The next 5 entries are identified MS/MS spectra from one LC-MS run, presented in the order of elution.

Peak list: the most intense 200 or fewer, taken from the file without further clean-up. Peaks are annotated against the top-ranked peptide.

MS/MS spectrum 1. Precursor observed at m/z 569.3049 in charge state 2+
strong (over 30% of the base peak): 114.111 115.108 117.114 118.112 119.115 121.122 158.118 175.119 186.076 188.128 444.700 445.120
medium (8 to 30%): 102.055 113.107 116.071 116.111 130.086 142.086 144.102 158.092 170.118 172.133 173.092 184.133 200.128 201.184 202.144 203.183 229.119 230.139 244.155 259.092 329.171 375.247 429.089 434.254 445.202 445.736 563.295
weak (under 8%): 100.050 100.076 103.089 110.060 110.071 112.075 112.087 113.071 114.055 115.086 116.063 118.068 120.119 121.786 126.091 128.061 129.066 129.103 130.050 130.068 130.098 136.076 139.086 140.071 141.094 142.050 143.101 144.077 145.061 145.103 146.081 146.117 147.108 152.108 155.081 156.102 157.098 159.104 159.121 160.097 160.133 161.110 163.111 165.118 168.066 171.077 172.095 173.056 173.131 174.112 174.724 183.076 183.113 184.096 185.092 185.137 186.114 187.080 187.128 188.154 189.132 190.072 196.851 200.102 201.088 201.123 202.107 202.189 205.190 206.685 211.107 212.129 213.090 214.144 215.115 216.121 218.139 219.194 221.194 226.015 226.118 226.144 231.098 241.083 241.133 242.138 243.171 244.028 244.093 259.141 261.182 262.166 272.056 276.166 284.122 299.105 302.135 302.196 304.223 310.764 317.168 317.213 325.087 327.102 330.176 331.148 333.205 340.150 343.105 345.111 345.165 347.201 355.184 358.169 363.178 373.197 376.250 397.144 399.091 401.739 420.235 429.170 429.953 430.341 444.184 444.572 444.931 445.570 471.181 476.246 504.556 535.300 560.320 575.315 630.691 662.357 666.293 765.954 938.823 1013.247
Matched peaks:
175.119: y1 +R
276.166: y2 +T
347.201: y3 +A
476.246: y4 +E
575.315: y5 +V
434.254: b1 +(itraq8)-E
563.295: b2 +E
662.357: b3 +V
158.092: y1-NH3
259.141: y2-NH3
535.300: a2
102.055: immonium E
112.087: immonium R-NH3
113.107: reporter
114.111: reporter
115.108: reporter
116.111: reporter
117.114: reporter
118.112: reporter
119.115: reporter
120.119: reporter
121.122: reporter
Possible sequences:
* (itraq8)-EEVEATR, good
Monoisotopic mass: 1136.5980 Da
Precursor mass error: -2.4 ppm
Bond coverage: 6 of 6
Precursor neutral mass: 1136.595 Da

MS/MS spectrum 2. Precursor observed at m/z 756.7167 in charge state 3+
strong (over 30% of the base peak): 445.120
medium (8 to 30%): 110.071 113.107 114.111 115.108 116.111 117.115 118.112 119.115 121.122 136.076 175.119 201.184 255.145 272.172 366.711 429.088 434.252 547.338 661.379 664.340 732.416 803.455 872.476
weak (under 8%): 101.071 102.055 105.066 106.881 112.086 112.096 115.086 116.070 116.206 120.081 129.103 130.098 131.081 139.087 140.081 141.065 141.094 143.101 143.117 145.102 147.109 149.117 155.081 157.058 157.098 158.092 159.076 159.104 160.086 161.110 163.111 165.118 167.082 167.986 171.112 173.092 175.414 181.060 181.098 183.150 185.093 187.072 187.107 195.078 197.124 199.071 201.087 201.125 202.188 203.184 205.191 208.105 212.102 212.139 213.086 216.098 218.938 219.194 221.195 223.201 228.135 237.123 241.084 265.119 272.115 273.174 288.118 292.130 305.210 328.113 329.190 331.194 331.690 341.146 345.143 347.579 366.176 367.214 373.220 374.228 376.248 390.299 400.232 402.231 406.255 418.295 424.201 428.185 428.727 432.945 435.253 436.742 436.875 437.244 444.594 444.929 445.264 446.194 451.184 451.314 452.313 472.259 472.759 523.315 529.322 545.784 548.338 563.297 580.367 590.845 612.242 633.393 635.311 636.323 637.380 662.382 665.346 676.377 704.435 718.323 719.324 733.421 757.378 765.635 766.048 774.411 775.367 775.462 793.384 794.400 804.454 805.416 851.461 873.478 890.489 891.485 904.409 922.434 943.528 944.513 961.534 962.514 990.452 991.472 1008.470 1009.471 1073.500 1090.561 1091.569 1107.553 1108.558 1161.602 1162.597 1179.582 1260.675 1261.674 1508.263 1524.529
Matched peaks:
175.119: y1 +R
272.172: y2 +P
400.232: y3 +Q
563.297: y4 +Y
664.340: y5 +T
793.384: y6 +E
1008.470: y8 +SQ
1107.553: y9 +V
434.252: b1 +(itraq8)-E
547.338: b2 +L
661.379: b3 +N
732.416: b4 +A
803.455: b5 +A
890.489: b6 +S
961.534: b7 +A
1090.561: b8 +E
1161.602: b9 +A
1260.675: b10 +V
158.092: y1-NH3
255.145: y2-NH3
775.367: y6-H2O
904.409: y7-NH3
990.452: y8-H2O
529.322: b2-H2O
872.476: b6-H2O
943.528: b7-H2O
944.513: b7-NH3
406.255: a1
633.393: a3
775.462: a5
288.118: SAE internal
345.143: SQE internal
446.194: SQET internal
101.071: immonium Q
102.055: immonium E
112.086: immonium R-NH3
136.076: immonium Y
305.210: cleaved tag
113.107: reporter
114.111: reporter
115.108: reporter
116.111: reporter
117.115: reporter
118.112: reporter
119.115: reporter
121.122: reporter
273.174: y2 M+1
435.253: b1 M+1
548.338: b2 M+1
662.382: b3 M+1
665.346: y5 M+1
733.421: b4 M+1
794.400: y6 M+1
804.454: b5 M+1
873.478: b6-H2O M+1
891.485: b6 M+1
1009.471: y8 M+1
1091.569: b8 M+1
1108.558: y9 M+1
1162.597: b9 M+1
1261.674: b10 M+1
Possible sequences:
* (itraq8)-ELNAASAEAVSQETYQPR, firm
Monoisotopic mass: 2267.1337 Da
Precursor mass error: -2.4 ppm
Bond coverage: 16 of 17
Precursor neutral mass: 2267.128 Da

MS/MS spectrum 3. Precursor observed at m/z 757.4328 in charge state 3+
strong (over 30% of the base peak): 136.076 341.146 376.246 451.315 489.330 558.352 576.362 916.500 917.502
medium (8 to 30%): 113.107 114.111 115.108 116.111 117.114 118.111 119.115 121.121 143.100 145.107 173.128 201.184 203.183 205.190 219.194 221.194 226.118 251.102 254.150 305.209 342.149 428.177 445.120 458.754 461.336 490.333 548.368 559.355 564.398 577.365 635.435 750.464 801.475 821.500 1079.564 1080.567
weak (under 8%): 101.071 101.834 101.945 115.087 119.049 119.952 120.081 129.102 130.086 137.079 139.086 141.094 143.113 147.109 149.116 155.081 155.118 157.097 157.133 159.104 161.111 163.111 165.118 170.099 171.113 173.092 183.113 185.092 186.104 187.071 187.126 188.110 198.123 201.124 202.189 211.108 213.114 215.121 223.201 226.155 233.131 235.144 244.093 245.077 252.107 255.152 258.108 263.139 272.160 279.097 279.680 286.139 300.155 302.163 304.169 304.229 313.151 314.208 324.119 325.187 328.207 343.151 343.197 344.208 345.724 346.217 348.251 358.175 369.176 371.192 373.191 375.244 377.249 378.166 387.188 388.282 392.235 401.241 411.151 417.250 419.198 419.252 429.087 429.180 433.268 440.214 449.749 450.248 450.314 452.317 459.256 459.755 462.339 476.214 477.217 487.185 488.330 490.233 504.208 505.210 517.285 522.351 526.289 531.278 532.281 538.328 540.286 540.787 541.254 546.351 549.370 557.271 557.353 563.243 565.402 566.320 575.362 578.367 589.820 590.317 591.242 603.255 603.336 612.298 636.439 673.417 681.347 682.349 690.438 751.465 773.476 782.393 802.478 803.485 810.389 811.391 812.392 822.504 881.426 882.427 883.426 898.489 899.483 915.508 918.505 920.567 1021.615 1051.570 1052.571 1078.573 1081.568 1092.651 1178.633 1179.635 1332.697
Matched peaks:
451.315: y1 +K(itraq8)
564.398: y2 +L
635.435: y3 +A
750.464: y4 +D
821.500: y5 +A
920.567: y6 +V
1021.615: y7 +T
1092.651: y8 +A
376.246: b1 +(itraq8)-A
489.330: b2 +L
576.362: b3 +S
673.417: b4 +P
801.475: b5 +Q
916.500: b6 +D
1079.564: b7 +Y
1178.633: b8 +V
558.352: b3-H2O
898.489: b6-H2O
899.483: b6-NH3
1332.697: b10-H2O
348.251: a1
461.336: a2
548.368: a3
773.476: a5
1051.570: a7
155.081: AT-H2O internal
157.097: SP-CO internal
171.113: VA internal
173.092: AT internal
173.128: LS-CO internal
183.113: LS-H2O internal
185.092: SP internal
187.071: AD internal
198.123: PQ-CO internal
201.124: LS internal
226.118: PQ internal
235.144: YV-CO internal
244.093: QD internal
251.102: DY-CO internal
254.150: VAT-H2O internal
258.108: ADA internal
263.139: YV internal
272.160: VAT internal
279.097: DY internal
286.139: VAD internal
300.155: DAL internal
313.151: SPQ internal
341.146: PQD internal
343.197: ATVA internal
371.192: ADAL internal
378.166: DYV internal
387.188: TVAD internal
428.177: SPQD internal
504.208: PQDY internal
101.071: immonium Q
136.076: immonium Y
305.209: cleaved tag
113.107: reporter
114.111: reporter
115.108: reporter
116.111: reporter
117.114: reporter
118.111: reporter
119.115: reporter
121.121: reporter
137.079: immonium Y M+1
252.107: DY-CO internal M+1
255.152: VAT-H2O internal M+1
342.149: PQD internal M+1
343.151: PQD internal M+2
377.249: b1 M+1
429.180: SPQD internal M+1
452.317: y1 M+1
462.339: a2 M+1
490.333: b2 M+1
505.210: PQDY internal M+1
549.370: a3 M+1
559.355: b3-H2O M+1
565.402: y2 M+1
577.365: b3 M+1
578.367: b3 M+2
636.439: y3 M+1
751.465: y4 M+1
802.478: b5 M+1
803.485: b5 M+2
822.504: y5 M+1
917.502: b6 M+1
918.505: b6 M+2
1052.571: a7 M+1
1080.567: b7 M+1
1081.568: b7 M+2
1179.635: b8 M+1
Possible sequences:
* (itraq8)-ALSPQDYVATVADALK(itraq8), firm
Monoisotopic mass: 2269.2779 Da
Precursor mass error: -0.6 ppm
Bond coverage: 15 of 15
Precursor neutral mass: 2269.277 Da

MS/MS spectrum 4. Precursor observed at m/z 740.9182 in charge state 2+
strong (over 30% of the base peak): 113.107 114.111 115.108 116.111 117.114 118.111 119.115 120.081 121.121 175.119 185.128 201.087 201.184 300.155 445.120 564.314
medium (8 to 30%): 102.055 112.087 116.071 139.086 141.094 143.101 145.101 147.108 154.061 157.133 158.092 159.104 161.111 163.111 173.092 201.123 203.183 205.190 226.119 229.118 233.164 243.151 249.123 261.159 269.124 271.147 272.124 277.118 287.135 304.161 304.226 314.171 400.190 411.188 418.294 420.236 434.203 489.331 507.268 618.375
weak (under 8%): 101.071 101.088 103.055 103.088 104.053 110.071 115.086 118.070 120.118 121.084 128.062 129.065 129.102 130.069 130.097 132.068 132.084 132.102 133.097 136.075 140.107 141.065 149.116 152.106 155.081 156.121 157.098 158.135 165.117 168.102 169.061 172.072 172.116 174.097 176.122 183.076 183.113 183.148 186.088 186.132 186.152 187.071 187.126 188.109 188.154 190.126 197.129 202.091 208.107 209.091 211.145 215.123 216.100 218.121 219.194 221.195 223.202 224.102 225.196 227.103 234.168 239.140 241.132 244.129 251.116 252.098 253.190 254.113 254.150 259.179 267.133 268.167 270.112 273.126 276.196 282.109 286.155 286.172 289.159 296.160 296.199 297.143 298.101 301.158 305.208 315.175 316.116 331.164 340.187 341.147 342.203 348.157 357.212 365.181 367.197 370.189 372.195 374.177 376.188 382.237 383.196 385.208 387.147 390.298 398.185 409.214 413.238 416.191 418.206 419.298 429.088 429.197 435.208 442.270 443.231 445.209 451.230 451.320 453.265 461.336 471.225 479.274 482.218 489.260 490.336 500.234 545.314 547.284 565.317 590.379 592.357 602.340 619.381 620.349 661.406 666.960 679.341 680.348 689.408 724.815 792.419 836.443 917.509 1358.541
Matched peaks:
175.119: y1 +R
304.161: y2 +E
451.230: y3 +F
564.314: y4 +L
679.341: y5 +D
792.419: y6 +L
418.294: b1 +(itraq8)-L
489.331: b2 +A
618.375: b3 +E
689.408: b4 +A
158.092: y1-NH3
286.155: y2-H2O
287.135: y2-NH3
434.203: y3-NH3
547.284: y4-NH3
331.164: y5-H2O 2+
390.298: a1
461.336: a2
590.379: a3
254.113: AEA-H2O internal
272.124: AEA internal
296.160: EAL-H2O internal
300.155: ALD internal
314.171: EAL internal
342.203: LDL internal
376.188: DLF internal
385.208: AEAL internal
413.238: ALDL internal
429.197: EALD internal
102.055: immonium E
112.087: immonium R-NH3
305.208: cleaved tag
113.107: reporter
114.111: reporter
115.108: reporter
116.111: reporter
117.114: reporter
118.111: reporter
119.115: reporter
120.118: reporter
121.121: reporter
176.122: y1 M+1
273.126: AEA internal M+1
301.158: ALD internal M+1
315.175: EAL internal M+1
419.298: b1 M+1
435.208: y3-NH3 M+1
490.336: b2 M+1
565.317: y4 M+1
619.381: b3 M+1
680.348: y5 M+1
Possible sequences:
* (itraq8)-LAEALDLFER, firm
Monoisotopic mass: 1479.8240 Da
Precursor mass error: -1.5 ppm
Bond coverage: 9 of 9
Precursor neutral mass: 1479.822 Da

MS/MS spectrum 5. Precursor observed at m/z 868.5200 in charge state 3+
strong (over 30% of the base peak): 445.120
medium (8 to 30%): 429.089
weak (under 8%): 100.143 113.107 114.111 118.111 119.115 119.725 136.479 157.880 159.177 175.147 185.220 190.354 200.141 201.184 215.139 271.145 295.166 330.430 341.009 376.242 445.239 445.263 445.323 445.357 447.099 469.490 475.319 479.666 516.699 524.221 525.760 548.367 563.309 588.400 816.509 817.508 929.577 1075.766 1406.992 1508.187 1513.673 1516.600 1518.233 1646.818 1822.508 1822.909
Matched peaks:
548.367: y2 +PK(itraq8)
376.242: b1 +(itraq8)-A
475.319: b2 +V
588.400: b3 +I
816.509: b5 +LD
929.577: b6 +L
113.107: reporter
114.111: reporter
118.111: reporter
119.115: reporter
817.508: b5 M+1
Possible sequences:
* (itraq8)-AVILDLLQEALTEAGLTPK(itraq8), good
Monoisotopic mass: 2602.5407 Da
Precursor mass error: -1.0 ppm
Bond coverage: 6 of 18
Precursor neutral mass: 2602.538 Da

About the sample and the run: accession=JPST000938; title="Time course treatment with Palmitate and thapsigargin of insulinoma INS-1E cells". The analysed material came from Rattus rattus. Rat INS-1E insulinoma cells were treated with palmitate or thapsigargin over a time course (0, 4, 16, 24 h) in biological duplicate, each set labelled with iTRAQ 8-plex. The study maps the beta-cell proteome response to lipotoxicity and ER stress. Sample details: material: INS-1E insulinoma cells; strain: INS-1E. The proteins were cleaved with trypsin. Mass spectrometer LTQ Orbitrap Velos, fragmentation HCD.